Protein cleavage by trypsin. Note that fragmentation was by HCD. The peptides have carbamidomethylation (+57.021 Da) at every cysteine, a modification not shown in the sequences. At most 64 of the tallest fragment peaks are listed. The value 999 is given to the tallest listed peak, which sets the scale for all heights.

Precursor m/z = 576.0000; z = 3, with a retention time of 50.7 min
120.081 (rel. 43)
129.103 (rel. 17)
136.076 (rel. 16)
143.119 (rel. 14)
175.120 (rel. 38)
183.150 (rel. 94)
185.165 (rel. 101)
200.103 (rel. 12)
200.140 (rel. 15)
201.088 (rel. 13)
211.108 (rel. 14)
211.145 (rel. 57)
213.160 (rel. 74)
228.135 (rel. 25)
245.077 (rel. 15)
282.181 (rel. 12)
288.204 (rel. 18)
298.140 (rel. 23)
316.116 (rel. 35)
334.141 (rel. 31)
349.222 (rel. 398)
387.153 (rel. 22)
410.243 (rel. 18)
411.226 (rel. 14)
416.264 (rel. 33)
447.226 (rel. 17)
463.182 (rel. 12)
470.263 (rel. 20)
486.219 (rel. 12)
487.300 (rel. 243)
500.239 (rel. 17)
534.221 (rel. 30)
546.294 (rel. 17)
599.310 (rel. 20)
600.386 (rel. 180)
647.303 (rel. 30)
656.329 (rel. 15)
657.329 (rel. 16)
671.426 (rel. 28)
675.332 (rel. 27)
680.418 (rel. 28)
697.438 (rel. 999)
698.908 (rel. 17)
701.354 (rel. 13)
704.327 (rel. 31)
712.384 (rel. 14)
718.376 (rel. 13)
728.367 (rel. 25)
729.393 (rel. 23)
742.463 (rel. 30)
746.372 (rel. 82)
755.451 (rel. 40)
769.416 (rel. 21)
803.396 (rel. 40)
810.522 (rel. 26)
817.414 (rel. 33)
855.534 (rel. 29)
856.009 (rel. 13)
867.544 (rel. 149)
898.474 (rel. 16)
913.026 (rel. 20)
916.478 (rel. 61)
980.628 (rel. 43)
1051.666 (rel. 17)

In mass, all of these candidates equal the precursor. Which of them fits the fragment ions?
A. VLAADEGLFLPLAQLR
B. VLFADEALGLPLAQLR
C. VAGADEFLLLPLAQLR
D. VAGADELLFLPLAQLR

The answer is VLFADEALGLPLAQLR, option B.

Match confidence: firm, 99%
Labelled peaks: [(697.438, "y6"), (349.222, "y6(2+)"), (487.300, "y4"), (600.386, "y5"), (867.544, "y8"), (185.165, "a2"), (183.150, "internal LP-CO"), (746.372, "b7"), (213.160, "b2"), (916.478, "b9"), (211.145, "internal LP"), (120.081, "Imm-F"), (980.628, "y9"), (175.120, "y1"), (316.116, "internal ADE"), (416.264, "y3"), (334.141, "internal FAD"), (675.332, "b6"), (810.522, "y7"), (728.367, "b7-H2O"), (387.153, "internal ADEA"), (288.204, "y2"), (410.243, "internal PLAQ"), (1051.666, "y10"), (447.226, "internal LFAD"), (546.294, "b5"), (898.474, "b9-H2O"), (657.329, "b6-H2O"), (245.077, "internal DE"), (201.088, "internal EA"), (718.376, "a7"), (200.103, "internal AQ"), (282.181, "internal PLA"), (463.182, "internal FADE")]